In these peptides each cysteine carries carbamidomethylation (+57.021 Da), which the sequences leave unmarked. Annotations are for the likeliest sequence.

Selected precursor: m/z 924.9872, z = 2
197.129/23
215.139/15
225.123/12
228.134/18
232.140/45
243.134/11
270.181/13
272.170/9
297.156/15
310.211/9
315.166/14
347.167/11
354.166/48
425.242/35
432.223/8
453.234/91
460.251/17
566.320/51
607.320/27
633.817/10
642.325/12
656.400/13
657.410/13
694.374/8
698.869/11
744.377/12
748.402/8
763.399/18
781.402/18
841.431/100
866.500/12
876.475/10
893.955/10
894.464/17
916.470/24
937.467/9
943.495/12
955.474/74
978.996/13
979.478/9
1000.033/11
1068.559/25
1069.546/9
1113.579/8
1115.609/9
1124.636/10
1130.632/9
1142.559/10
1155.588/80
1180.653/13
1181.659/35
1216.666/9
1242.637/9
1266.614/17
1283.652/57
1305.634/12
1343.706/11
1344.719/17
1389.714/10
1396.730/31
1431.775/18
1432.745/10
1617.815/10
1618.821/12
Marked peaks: 232.140 = y2, 347.167 = y3, 460.251 = y4, 607.320 = y5, 744.377 = y6, 841.431 = y7, 955.474 = y8, 1068.559 = y9, 1155.588 = y10, 1283.652 = y11, 642.325 = y11^2, 1396.730 = y12, 698.869 = y12^2, 748.402 = y13^2, 225.123 = b2, 354.166 = b3, 453.234 = b4, 566.320 = b5, 694.374 = b6, 781.402 = b7, 1242.637 = b11, 1389.714 = b12, 1617.815 = b14, 937.467 = y8-H2O, 1266.614 = y11-NH3, 633.817 = y11-NH3^2, 763.399 = b7-H2O, 876.475 = b8-H2O, 197.129 = a2, 425.242 = a4, 916.470 = p-NH3^2, 215.139 = int(LE-CO), 228.134 = int(IN), 243.134 = int(LE), 297.156 = int(SIN-H2O), 315.166 = int(SIN), 1618.821 = b14+i
Leading candidate: (-17.03)-QLEVLQSINPHFLDGR
Posterior probability: 99%
Alternatives: none found
PTMs: cyclisation to pyroglutamate on the N-terminus
Intensity explained: 75%
Protein: G2/mitotic-specific cyclin-B2 (CCNB2, O95067)
Neutral mass: 1847.960 Da
Order not fixed by the main ion series: Q1-L2, G15-R16

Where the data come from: Origin (species): Homo sapiens. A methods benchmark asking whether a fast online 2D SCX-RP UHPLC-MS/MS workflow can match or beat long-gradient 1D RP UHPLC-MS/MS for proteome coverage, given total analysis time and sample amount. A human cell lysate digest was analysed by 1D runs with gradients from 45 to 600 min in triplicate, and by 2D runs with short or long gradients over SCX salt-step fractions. Proteolytic enzyme: trypsin. Peptides were fragmented with HCD.